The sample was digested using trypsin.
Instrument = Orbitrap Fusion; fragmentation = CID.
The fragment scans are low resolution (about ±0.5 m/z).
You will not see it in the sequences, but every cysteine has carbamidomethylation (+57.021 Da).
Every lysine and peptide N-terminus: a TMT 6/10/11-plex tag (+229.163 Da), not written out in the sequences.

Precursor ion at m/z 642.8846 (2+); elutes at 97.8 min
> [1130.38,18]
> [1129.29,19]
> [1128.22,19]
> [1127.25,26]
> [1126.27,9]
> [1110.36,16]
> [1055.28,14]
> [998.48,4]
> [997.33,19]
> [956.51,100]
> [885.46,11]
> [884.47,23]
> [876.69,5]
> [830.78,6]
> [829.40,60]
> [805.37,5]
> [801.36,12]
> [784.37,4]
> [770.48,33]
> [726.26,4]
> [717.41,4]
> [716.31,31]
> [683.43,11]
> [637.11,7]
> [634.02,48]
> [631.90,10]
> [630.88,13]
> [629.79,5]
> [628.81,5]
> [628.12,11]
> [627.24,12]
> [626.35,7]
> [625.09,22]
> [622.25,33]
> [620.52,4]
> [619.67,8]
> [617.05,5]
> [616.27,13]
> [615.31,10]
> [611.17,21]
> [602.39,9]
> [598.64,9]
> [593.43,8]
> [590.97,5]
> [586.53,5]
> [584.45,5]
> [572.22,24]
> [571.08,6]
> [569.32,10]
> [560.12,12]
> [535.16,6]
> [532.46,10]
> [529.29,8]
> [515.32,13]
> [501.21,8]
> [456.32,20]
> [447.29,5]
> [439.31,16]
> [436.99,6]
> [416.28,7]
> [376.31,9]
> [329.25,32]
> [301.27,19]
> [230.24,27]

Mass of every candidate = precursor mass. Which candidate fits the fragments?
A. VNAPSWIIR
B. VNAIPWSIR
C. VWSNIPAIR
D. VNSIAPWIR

C = VWSNIPAIR. Per candidate, the matched b and y ions number 6 for A, 5 for B, 12 for C and 5 for D.

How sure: 0.99
Interpreted peaks: 456.32 y4, 569.32 y5, 683.43 y6, 770.48 y7, 956.51 y8, 329.25 b1, 515.32 b2, 602.39 b3, 716.31 b4, 829.40 b5, 439.31 y4-NH3, 584.45 b3-H2O, 301.27 a1, 634.02 precursor-H2O++, 717.41 b4 M+1